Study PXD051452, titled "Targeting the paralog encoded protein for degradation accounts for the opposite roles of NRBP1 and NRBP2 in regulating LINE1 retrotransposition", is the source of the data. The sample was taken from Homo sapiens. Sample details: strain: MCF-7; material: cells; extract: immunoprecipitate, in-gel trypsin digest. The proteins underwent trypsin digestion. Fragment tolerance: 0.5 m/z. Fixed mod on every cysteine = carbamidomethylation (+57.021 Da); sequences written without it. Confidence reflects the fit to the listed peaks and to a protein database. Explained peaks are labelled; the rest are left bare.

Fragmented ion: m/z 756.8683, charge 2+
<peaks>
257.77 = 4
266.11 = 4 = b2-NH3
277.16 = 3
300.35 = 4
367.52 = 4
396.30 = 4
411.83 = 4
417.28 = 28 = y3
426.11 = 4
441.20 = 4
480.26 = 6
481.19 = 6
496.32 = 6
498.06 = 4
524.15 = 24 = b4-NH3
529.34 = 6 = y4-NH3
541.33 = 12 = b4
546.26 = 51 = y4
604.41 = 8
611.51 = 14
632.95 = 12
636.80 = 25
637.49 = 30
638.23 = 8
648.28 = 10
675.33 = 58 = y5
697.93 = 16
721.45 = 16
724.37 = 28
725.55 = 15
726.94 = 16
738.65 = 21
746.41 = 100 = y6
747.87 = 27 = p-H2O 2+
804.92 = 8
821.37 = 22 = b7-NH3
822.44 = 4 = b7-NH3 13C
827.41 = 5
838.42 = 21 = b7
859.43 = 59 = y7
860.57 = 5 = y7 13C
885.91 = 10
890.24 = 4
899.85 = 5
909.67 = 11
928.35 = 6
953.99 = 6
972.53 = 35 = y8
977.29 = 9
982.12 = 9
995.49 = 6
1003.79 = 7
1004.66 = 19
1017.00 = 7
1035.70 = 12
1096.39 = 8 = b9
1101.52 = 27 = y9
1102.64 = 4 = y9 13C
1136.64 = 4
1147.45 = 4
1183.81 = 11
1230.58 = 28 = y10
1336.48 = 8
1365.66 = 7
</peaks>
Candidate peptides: {"(+26.02)-QQEELLAEENQR": "medium"}
Precursor neutral mass: 1511.722 Da